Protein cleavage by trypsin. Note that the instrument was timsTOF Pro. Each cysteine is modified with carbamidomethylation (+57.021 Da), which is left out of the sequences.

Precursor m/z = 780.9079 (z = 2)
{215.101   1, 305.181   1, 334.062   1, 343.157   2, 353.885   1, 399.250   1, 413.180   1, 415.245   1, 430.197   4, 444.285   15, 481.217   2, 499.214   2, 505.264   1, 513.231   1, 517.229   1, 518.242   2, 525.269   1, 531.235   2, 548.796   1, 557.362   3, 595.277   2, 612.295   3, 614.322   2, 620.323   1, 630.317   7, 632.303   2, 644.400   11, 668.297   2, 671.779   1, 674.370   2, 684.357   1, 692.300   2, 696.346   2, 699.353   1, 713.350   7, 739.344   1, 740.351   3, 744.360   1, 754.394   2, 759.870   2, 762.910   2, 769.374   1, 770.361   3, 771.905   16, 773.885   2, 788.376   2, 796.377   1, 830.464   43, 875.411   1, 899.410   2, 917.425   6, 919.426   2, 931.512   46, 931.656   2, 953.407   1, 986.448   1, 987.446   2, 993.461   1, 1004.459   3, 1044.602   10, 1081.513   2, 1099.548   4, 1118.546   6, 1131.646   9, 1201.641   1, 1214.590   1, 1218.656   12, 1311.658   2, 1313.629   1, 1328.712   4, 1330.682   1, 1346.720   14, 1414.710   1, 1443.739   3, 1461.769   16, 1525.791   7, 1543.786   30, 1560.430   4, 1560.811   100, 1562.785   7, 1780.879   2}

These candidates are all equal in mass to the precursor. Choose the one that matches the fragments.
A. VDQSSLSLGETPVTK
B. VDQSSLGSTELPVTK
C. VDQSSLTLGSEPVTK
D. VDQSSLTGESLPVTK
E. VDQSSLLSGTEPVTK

Answer: D

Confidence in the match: 99%
Identified fragments:
mz,ion
215.101,b2
343.157,b3
430.197,b4
444.285,y4
499.214,b5-H2O
517.229,b5
557.362,y5
612.295,b6-H2O
630.317,b6
644.400,y6
713.350,b7-H2O
770.361,b8-H2O
771.905,precursor-H2O^2
788.376,b8
830.464,y8
899.410,b9-H2O
917.425,b9
931.512,y9
986.448,b10-H2O
987.446,b10-NH3
1004.459,b10
1044.602,y10
1099.548,b11-H2O
1131.646,y11
1201.641,y12-NH3
1214.590,b12
1218.656,y12
1328.712,y13-H2O
1346.720,y13
1414.710,b14
1443.739,y14-H2O
1461.769,y14
1560.811,precursor